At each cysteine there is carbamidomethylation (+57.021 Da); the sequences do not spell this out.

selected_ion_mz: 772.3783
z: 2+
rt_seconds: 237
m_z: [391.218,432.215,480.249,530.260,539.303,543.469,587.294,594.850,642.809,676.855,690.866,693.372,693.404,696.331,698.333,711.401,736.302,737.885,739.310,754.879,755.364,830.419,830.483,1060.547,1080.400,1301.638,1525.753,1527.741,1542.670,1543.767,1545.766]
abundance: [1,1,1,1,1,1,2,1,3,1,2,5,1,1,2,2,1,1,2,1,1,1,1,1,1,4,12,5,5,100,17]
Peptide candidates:
1. ELQNQTHSSKESR [0.90]
Monoisotopic mass: 1542.7386 Da; Share of listed intensity explained: 7%; Backbone bonds with an ion: 4 of 12; Neutral mass: 1542.742 Da; Residues whose order the peaks leave open: E1-L2, Q5-T6, H7-R13
Marked peaks: y9++ = 530.26, y10++ = 587.29, y11-NH3++ = 642.81, b6-H2O = 696.33, y7 = 830.42, y11 = 1301.64

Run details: Taxon: Arabidopsis thaliana. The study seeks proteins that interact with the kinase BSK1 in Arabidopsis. Seedling proteins extracted in sucrose/Tris buffer, anti-GFP magnetic bead immunoprecipitation, DTT reduction, iodoacetamide alkylation, trypsin digestion; Easy-nLC 1200 coupled to timsTOF Pro LC-MS/MS. Experimental condition: material: seedlings; time: 10 days; extract: anti-GFP immunoprecipitation. Peptides were produced with trypsin as the protease. Run on timsTOF Pro, fragmented with CID.